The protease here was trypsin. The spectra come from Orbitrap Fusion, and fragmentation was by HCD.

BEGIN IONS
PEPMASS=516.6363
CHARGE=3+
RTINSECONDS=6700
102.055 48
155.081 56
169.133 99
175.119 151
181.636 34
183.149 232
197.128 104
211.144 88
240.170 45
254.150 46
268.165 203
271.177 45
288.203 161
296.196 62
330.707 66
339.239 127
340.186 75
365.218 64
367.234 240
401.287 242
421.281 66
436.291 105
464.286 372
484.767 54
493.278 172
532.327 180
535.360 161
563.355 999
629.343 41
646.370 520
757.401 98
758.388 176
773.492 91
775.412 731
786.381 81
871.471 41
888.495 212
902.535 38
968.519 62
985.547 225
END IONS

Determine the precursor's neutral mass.
Neutral mass = 3 × (m/z − 1.00728) = 1546.887 Da.

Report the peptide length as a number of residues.
It has 14 residues.

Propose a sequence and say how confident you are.
VPGLPVPIENMILR, 98%

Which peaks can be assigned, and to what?
y1	175.119
y2	288.203
y3	401.287
y4	532.327
y5	646.370
y6	775.412
y7	888.495
y8	985.547
y8^2+	493.278
b2	197.128
b3	254.150
b4	367.234
b5	464.286
b6	563.355
b8	773.492
b9	902.535
y2-NH3	271.177
y5-NH3	629.343
y6-H2O	757.401
y6-NH3	758.388
y7-NH3	871.471
y8-NH3	968.519
y8-NH3^2+	484.767
a2	169.133
a4	339.239
a5	436.291
a6	535.360
int. PG	155.081
int. LP-CO	183.149
int. LP	211.144
int. PGL	268.165
int. PIE	340.186
int. PGLP	365.218
immonium E	102.055

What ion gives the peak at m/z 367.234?
The signal at m/z 367.234 corresponds to b4, namely the first 4 residues (VPGL), charge 1+.

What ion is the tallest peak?
The signal at m/z 563.355 corresponds to b6, namely the first 6 residues (VPGLPV), charge 1+.